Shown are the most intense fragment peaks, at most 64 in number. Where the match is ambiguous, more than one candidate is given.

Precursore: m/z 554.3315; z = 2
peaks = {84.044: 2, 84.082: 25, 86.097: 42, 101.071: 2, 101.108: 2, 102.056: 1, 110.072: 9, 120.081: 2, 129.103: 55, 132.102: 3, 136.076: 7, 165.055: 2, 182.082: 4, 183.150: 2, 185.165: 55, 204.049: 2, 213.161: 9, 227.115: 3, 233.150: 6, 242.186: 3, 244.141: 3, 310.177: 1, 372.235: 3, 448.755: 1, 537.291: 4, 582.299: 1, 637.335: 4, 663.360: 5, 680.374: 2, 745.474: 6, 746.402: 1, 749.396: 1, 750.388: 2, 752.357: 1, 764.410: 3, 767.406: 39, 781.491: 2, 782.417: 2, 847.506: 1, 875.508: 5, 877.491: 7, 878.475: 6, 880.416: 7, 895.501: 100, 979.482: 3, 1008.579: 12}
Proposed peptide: VIKSRYQTL (0.99)
Modifications: none
Precursor mass error: +3.3 ppm
Intensity explained: 72%
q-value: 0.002
Source protein: Spindle and kinetochore-associated protein 2 (SKA2, Q8WVK7)
Residues: 52-60
Organism: Homo sapiens
Neutral mass: 1106.648 Da
Annotation: 132.102 is y1+, 233.150 is y2+, 680.374 is y5+, 767.406 is y6+, 895.501 is y7+, 1008.579 is y8+, 213.161 is b2+, 875.508 is b7+, 749.396 is y6-H2O+, 877.491 is y7-H2O+, 878.475 is y7-NH3+, 185.165 is a2+, 242.186 is internal IK, 244.141 is internal SR, 372.235 is internal KSR, 84.044 is immonium Q-NH3, 84.082 is immonium K-NH3, 86.097 is immonium L/I, 101.071 is immonium Q, 101.108 is immonium K, 136.076 is immonium Y

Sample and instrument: This sample is of Homo sapiens origin. Sample conditions: extract: MHC class I immunoprecipitated peptides. Keep in mind that nobody digested this sample with a protease before measuring it. The instrument was orbitrap.